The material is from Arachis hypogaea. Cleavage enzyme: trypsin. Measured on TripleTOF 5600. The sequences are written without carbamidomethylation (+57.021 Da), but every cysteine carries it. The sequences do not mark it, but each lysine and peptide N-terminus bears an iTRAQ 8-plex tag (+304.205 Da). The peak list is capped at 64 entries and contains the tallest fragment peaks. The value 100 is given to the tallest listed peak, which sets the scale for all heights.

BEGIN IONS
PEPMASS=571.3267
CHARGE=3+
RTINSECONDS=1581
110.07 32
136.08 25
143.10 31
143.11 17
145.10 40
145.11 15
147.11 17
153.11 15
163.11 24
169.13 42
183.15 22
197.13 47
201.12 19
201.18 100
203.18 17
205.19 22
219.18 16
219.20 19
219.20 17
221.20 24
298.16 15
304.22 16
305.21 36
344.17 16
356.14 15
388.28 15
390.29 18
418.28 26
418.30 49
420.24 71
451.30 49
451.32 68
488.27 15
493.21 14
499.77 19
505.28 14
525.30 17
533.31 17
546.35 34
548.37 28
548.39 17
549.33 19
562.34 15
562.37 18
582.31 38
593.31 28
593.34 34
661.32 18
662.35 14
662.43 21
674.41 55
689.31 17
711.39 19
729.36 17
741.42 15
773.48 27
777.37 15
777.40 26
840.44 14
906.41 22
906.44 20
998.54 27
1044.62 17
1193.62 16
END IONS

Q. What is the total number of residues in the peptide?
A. It contains 9 residues.

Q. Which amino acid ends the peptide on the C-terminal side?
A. Lysine, symbol K.

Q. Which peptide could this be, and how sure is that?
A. LQQVVEMEK
Confidence: 0.99

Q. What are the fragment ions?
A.
y1: 451.32
y3: 711.39
y4: 840.44
b1: 418.30
b2: 546.35
b3: 674.41
b4: 773.48
y2-H2O: 562.34
a1: 390.29
cleaved tag: 305.21

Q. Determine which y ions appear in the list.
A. y1, y3 and y4.

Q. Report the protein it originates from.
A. Trihelix transcription factor (Ahy_B09g095933, A0A444XH78), residues 322 to 330; it is shared, with other genes numbering 1.

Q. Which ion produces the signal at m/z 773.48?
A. What appears at m/z 773.48 is b4, namely the first 4 residues (LQQV), charge 1+.

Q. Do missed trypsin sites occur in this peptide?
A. It has none.